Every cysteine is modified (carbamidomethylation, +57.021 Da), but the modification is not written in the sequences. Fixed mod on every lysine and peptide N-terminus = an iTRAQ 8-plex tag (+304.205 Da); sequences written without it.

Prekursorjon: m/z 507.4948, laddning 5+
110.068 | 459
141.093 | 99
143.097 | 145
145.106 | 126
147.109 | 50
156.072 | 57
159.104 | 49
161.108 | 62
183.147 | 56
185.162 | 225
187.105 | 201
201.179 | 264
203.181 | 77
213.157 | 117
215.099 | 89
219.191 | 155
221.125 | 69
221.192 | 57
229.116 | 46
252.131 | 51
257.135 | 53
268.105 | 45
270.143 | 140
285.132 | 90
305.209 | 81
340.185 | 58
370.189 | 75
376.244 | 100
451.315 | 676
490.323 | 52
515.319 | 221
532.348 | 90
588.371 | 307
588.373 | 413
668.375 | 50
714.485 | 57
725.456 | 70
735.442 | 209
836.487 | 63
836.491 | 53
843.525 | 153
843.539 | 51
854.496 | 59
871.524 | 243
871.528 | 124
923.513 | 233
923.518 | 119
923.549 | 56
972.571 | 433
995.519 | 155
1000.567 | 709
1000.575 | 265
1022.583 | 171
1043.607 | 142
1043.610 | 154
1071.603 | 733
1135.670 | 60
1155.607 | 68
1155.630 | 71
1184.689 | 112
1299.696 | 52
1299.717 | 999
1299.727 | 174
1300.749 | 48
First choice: ARPLEEALDVIVSTFHK, 0.99
Modifications: only the fixed ones | Calculated mass: 2532.4525 Da | Matched intensity: 60% | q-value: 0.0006 | Source protein: Protein S100-A4 (S100a4, P07091) | Protein's organism: Mus musculus | Measured neutral mass: 2532.438 Da
Fragment ions:
immonium H	110.068
int VI-CO	185.162
int VS	187.105
int VI	213.157
int LD	229.116
int FH	285.132
tag ion	305.209
int PLE	340.185
b1	376.244
y1	451.315
b2-NH3	515.319
b2	532.348
y2	588.373
b4-NH3	725.456
y3	735.442
y4	836.491
a5	843.525
b5-NH3	854.496
b5	871.528
y5	923.518
a6	972.571
b6	1000.575
y6	1022.583
a7	1043.610
b7	1071.603
y7	1135.670
b8	1184.689
b9	1299.717

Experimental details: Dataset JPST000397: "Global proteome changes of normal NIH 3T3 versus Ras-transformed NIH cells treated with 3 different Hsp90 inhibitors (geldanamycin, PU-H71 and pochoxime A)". Species of origin: Mus musculus. Cell pellets after 24 h inhibitor or DMSO treatment; tryptic digestion, iTRAQ 8-plex labelling, peptide fractionation, LC-MS/MS on TripleTOF 5600, quantification with ProteinPilot. Experimental condition: material: cultured fibroblast cells; time: 24 h treatment; medium: DMEM with 10% fetal bovine serum; mixed in run: normal NIH-3T3 and Ras-transformed NIH-3T3 cells treated with vehicle (DMSO), geldanamycin, PU-H71 or pochoxime A. The proteins were cleaved with trypsin. Instrument = TripleTOF 5600.